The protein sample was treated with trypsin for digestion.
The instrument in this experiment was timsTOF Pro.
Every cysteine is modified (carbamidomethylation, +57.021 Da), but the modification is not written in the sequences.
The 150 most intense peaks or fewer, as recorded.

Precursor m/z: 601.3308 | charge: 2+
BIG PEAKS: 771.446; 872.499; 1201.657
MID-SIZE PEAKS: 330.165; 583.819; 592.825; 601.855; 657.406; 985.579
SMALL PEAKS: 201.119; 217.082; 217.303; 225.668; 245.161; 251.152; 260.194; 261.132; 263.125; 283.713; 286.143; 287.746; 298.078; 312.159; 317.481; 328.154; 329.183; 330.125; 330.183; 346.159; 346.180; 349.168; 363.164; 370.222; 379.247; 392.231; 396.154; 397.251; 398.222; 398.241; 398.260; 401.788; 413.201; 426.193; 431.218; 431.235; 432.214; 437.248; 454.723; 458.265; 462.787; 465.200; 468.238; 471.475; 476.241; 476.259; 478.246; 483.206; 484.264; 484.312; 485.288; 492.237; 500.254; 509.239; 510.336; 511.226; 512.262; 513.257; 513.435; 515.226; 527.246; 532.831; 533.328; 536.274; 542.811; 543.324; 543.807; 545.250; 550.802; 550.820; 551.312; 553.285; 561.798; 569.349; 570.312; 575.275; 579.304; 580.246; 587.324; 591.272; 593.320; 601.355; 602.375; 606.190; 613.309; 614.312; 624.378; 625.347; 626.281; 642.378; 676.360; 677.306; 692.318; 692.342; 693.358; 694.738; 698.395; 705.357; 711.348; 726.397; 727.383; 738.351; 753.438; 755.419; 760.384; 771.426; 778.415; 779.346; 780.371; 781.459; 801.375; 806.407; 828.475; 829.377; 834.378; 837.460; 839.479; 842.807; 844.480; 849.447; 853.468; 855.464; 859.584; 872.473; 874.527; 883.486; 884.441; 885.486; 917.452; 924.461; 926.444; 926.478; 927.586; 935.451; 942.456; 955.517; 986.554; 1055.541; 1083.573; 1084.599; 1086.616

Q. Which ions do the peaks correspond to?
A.
  217.082 b2
  260.194 y2
  312.159 b3-H2O
  330.165 b3
  363.164 internal-TNF
  397.251 y3
  413.201 b4-H2O
  431.218 b4
  510.336 y4
  527.246 b5-H2O
  545.250 b5
  550.802 y9++
  592.825 precursor-NH3++
  657.406 y5
  692.318 b6
  771.446 y6
  855.464 y7-NH3
  872.499 y7
  924.461 b8-H2O
  942.456 b8
  985.579 y8
  1055.541 b9
  1083.573 y9-NH3
  1201.657 precursor

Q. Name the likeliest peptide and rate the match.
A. TDITNFIHIK
Estimated probability: 0.99

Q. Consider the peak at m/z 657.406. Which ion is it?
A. Peak at m/z 657.406, assigned y5: the last 5 residues (FIHIK), charge 1+.

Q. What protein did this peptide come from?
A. Vacuolar protein sorting-associated protein 3 (VPS3, P23643), residues 819 to 828.

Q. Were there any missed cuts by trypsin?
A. There are none.

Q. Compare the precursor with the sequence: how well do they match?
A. Expected m/z 601.3324; deviation -2.7 ppm.